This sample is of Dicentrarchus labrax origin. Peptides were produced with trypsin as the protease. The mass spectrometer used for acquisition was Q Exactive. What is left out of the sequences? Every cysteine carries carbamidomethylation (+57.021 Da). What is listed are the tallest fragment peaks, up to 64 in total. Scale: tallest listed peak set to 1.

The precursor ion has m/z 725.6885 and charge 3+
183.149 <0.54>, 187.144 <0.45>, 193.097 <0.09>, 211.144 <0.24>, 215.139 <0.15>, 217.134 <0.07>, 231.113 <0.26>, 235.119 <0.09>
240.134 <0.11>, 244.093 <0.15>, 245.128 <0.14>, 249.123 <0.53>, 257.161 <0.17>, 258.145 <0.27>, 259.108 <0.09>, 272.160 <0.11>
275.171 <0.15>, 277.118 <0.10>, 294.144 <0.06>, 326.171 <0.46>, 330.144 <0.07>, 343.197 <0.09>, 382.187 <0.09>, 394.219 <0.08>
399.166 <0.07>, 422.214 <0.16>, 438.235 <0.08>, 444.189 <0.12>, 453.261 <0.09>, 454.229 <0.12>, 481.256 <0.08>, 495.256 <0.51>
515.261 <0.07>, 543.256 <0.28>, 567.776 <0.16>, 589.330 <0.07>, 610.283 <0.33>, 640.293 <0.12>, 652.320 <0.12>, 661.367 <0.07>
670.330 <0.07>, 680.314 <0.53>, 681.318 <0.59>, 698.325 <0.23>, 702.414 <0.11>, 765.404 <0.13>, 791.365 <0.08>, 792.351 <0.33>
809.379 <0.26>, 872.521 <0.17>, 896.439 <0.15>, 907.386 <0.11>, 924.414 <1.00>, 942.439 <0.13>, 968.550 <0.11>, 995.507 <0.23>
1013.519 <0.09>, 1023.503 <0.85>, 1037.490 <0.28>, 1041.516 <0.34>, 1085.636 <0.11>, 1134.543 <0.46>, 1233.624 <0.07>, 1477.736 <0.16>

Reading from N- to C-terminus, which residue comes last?
Lysine (K)

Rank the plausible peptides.
- EFANVHPFVPLDQADGYQK | 99%

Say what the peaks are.
924.41 y8, 1023.50 y18++, 681.32 y6, 183.15 internal PL-CO, 249.12 a2, 680.31 b6-H2O, 495.26 y4, 1134.54 y10, 326.17 internal PLD, 1041.52 b9, 792.35 y7-NH3, 610.28 y5, 1037.49 y9, 543.26 b5-H2O, 258.15 y2-NH3, 809.38 y7, 211.14 internal PL, 698.33 b6, 257.16 y2-H2O, 422.21 internal ANVH, 567.78 y10++, 1477.74 y13, 275.17 y2, 244.09 internal DQ, 245.13 internal PF, 942.44 b8, 444.19 b4-H2O, 454.23 internal PLDQ, 640.29 internal PLDQAD, 907.39 y8-NH3, 277.12 b2, 1013.52 a9, 235.12 internal HP, 259.11 b2-H2O, 382.19 internal HPF, 481.26 internal VHPF, 791.37 y7-H2O, 438.24 y3, 670.33 a6, 217.13 internal PF-CO, 330.14 b3-H2O